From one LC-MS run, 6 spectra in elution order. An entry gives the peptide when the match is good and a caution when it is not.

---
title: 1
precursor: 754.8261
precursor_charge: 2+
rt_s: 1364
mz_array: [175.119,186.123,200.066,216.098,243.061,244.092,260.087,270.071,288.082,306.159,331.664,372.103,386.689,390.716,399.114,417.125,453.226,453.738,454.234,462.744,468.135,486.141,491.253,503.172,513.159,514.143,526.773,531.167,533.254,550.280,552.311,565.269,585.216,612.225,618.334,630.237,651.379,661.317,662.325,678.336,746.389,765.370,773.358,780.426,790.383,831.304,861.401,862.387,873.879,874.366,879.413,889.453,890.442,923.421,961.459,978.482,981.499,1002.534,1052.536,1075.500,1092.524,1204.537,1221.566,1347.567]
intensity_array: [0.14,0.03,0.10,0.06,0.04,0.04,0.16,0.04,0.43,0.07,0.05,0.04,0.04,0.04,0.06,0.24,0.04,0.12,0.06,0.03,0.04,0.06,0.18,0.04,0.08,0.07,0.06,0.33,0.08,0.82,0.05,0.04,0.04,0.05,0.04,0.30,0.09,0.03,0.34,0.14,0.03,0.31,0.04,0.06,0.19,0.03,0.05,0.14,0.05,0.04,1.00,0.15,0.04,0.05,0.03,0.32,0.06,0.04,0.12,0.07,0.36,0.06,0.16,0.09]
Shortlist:
  [Carbamidomethyl]-DDENVNSQPFMR 40%
  DD[Carbamidomethyl]ENVNSQPFMR 20%
  D[Carbamidomethyl]DENVNSQPFMR 15%
  anything else 25%
The site of the modification is ambiguous.
Measured neutral mass: 1507.638 Da
Peak assignments (top candidate): 175.119: y1, 216.098: int SQ, 244.092: int EN, 260.087: a2, 270.071: b2-H2O, 288.082: b2, 306.159: y2, 399.114: b3-H2O, 417.125: b3, 453.226: y3, 503.172: a4, 513.159: b4-H2O, 514.143: b4-NH3, 531.167: b4, 533.254: y4-NH3, 550.280: y4, 612.225: b5-H2O, 630.237: b5, 661.317: y5-NH3, 678.336: y5, 765.370: y6, 831.304: b7, 861.401: y7-H2O, 862.387: y7-NH3, 879.413: y7, 961.459: y8-NH3, 978.482: y8, 1075.500: y9-NH3, 1092.524: y9, 1204.537: y10-NH3, 1221.566: y10

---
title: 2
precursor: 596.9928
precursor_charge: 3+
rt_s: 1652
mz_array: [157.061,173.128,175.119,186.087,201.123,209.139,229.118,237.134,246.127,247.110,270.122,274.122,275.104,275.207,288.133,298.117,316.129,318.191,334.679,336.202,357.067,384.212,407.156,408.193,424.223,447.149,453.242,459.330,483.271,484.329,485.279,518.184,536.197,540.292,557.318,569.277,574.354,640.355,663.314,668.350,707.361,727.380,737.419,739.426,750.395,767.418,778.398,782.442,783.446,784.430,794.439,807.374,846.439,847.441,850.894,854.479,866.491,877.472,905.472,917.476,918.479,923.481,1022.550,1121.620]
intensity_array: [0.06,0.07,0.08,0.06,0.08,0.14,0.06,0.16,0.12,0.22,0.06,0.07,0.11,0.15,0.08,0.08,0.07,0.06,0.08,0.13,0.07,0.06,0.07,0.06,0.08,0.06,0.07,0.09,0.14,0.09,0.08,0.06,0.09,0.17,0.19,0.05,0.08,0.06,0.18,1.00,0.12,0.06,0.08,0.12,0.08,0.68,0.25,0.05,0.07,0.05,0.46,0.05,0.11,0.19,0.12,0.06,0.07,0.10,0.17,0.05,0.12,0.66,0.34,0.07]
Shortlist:
  HVVFGQVVEGYDAIKK 75%
  anything else 25%
Measured neutral mass: 1787.957 Da
Peak assignments: 186.087: int GQ, 201.123: int VE-CO, 209.139: a2, 229.118: int VE, 237.134: b2, 275.207: y2, 318.191: b3-H2O, 334.679: b6^2+, 336.202: b3, 384.212: b7^2+, 407.156: int GYDA, 453.242: y8-H2O^2+, 459.330: y4, 483.271: b4, 540.292: b5, 574.354: y5, 640.355: a6, 668.350: b6, 727.380: y13^2+, 737.419: y6, 739.426: a7, 750.395: b7-NH3, 767.418: b7, 794.439: y7, 866.491: b8, 905.472: y8-H2O, 923.481: y8, 1022.550: y9, 1121.620: y10

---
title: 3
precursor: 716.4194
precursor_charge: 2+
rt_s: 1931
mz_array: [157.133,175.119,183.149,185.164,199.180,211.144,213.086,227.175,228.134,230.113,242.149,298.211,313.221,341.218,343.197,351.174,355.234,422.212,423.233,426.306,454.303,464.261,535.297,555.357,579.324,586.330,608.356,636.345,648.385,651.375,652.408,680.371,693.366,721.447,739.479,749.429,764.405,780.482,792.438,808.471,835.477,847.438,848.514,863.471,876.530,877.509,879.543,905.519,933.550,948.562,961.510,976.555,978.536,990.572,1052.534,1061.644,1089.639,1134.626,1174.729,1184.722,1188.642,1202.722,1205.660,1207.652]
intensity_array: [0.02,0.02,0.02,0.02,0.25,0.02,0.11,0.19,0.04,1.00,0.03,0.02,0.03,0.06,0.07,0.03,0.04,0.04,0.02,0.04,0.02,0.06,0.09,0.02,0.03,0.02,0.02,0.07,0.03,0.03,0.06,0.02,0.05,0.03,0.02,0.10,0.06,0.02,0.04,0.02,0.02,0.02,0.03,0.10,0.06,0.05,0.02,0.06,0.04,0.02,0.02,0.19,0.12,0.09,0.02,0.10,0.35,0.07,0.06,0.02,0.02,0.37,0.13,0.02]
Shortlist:
  LLAGVTIAHGGVLPN 99%
Measured neutral mass: 1430.824 Da; Termini: one end was not made by the enzyme; Stretches of unproven order: T6-I7, P14-N15
Peak assignments: 183.149: int LP-CO, 199.180: a2, 211.144: int LP, 213.086: y2-NH3, 227.175: b2, 228.134: int AGV, 230.113: y2, 242.149: int LAG, 298.211: b3, 341.218: int LAGV, 343.197: y3, 351.174: int HGGV, 355.234: b4, 423.233: int TIAH, 426.306: a5, 454.303: b5, 693.366: y7, 764.405: y8, 876.530: b9, 933.550: b10, 961.510: y10-NH3, 978.536: y10, 990.572: b11, 1061.644: a12, 1089.639: b12, 1134.626: y12, 1174.729: a13, 1184.722: b13-H2O, 1188.642: y13-NH3, 1202.722: b13, 1205.660: y13

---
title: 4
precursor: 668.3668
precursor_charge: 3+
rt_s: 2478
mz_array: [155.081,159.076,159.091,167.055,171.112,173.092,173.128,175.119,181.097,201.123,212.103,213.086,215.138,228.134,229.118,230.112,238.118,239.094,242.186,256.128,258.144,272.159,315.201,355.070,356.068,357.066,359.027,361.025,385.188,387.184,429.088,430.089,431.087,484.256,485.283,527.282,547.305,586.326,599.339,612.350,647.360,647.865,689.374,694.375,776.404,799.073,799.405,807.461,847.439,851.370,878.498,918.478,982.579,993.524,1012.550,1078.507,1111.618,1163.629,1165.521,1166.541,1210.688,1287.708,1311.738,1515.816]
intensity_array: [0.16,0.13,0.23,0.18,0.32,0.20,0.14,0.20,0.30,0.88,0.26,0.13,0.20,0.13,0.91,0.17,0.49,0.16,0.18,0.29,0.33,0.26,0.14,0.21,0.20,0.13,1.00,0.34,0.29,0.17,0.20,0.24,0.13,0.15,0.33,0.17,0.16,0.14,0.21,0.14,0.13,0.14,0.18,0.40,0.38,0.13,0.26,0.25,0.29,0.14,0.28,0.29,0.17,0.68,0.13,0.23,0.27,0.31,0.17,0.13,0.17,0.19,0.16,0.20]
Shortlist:
  VETGVLKPGMVVTFGPTGLT 90%
Measured neutral mass: 2002.079 Da; Termini: one end was not made by the enzyme; Stretches of unproven order: V1-E2, T3-G4, V5-L6, K7-M10, F14-G15, P16-T20
Peak assignments: 201.123: a2, 215.138: y2-H2O, 229.118: b2, 238.118: int GPT-H2O, 256.128: int GPT, 258.144: int TGV, 272.159: y3-H2O, 385.188: int PGMV, 387.184: b4, 484.256: int PGMVV, 527.282: y6-H2O, 547.305: b11-H2O^2+, 599.339: b6, 647.360: b13-H2O^2+, 647.865: b13-NH3^2+, 694.375: y14-NH3^2+, 807.461: b8-NH3, 1012.550: b10, 1111.618: b11, 1210.688: b12, 1311.738: b13, 1515.816: b15

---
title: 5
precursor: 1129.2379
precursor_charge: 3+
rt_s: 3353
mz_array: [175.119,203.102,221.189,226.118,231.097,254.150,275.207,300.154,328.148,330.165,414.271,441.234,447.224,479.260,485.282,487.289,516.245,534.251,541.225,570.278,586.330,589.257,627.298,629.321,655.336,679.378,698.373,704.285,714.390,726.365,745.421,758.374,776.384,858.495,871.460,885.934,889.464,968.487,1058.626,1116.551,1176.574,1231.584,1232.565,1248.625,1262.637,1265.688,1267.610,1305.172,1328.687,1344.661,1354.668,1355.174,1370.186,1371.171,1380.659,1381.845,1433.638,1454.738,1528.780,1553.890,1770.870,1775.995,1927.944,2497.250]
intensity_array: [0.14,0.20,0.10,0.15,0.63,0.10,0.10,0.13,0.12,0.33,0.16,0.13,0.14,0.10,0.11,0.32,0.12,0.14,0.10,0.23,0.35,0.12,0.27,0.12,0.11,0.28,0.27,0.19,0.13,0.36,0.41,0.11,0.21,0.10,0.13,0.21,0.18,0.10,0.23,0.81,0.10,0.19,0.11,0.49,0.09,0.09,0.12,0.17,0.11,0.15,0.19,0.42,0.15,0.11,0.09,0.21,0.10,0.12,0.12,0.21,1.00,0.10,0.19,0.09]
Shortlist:
  TEVFGLEIPTELEGVPSEILDPMNTWPDKK at M+1 90%
Measured neutral mass: 3384.692 Da (M+1 peak); Stretches of unproven order: T1-E2, L6-E7, P9-V15, P16-E18, P22-M23, N24-W26, P27-D28
Peak assignments: 203.102: a2, 231.097: b2, 254.150: int GVP, 275.207: y2, 300.154: int GLE, 328.148: int PTE, 330.165: b3, 441.234: int EIPT, 447.224: int FGLE, 487.289: y4, 516.245: b5-H2O, 534.251: b5, 570.278: int PTELE, 627.298: int PTELEG, 629.321: b6-H2O, 758.374: b7-H2O, 776.384: b7, 871.460: b8-H2O, 885.934: y15^2+, 889.464: b8, 1116.551: y9, 1231.584: y10, 1248.625: y22^2+, 1305.172: y23^2+, 1344.661: y11, 1454.738: y26^2+, 1770.870: y15, 1927.944: b18, 2497.250: b23

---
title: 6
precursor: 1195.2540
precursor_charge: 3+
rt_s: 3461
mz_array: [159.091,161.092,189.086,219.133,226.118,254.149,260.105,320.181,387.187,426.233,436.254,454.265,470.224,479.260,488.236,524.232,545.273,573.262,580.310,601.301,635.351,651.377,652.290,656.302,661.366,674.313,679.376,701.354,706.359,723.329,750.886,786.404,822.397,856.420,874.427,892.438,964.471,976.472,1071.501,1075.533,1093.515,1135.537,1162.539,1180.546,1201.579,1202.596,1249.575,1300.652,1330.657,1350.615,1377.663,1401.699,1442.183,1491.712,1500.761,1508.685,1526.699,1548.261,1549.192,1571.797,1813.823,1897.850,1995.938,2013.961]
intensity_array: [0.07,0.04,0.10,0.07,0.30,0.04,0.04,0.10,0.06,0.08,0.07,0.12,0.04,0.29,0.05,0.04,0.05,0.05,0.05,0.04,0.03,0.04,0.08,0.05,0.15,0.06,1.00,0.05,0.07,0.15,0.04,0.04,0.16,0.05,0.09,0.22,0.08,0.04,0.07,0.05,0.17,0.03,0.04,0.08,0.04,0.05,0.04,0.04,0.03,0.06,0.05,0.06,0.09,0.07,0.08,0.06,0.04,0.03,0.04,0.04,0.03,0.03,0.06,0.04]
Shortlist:
  VTPQPGVPPEEAGAAVAAESSTGTWTTVWTDGLTSL 90%
Measured neutral mass: 3582.740 Da; Termini: one end was not made by the enzyme; Stretches of unproven order: V1-Q4, P5-G6, P8-A12, G13-A14, A18-V28, T30-L33, S35-L36
Peak assignments: 159.091: imm W, 219.133: y2, 254.149: int PGV, 320.181: y3, 387.187: int TDGL, 426.233: b4, 479.260: int PQPGV, 524.232: int PPEEA, 580.310: b6, 651.377: a7, 661.366: b7-H2O, 679.376: b7, 706.359: y7, 874.427: y8-H2O, 892.438: y8, 1202.596: b12, 1330.657: b14, 1401.699: b15, 1500.761: b16, 1571.797: b17

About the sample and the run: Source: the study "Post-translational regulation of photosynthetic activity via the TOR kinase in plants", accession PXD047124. Source organism: Nicotiana benthamiana. Recorded for this sample: material: leaf; treatment: AZD-8055 (TOR inhibitor); dose: 10 µM. Proteolysis was carried out with trypsin. For these measurements the instrument was Q Exactive and fragmentation was done by HCD.